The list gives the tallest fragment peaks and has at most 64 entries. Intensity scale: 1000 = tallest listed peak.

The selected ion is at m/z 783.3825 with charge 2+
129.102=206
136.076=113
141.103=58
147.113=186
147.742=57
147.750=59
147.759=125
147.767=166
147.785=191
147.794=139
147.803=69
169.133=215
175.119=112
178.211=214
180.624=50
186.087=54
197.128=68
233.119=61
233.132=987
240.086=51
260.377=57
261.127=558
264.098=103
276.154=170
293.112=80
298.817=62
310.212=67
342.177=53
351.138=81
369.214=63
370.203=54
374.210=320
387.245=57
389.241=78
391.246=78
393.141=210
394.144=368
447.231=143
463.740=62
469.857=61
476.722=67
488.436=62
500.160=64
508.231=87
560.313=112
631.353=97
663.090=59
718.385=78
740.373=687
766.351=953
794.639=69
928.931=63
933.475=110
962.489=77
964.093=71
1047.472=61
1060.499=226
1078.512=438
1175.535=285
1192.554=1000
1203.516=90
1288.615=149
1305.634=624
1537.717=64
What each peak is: nothing assigned
Top hit: none found
Observed mass: 1564.750 Da

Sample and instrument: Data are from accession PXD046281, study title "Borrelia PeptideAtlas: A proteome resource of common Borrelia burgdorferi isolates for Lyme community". Taxon: Borreliella burgdorferi. Sample details: run type: fraction series; strain: B31-5A4; extract: total proteome, high pH reversed-phase fractionation; fraction: fraction 4.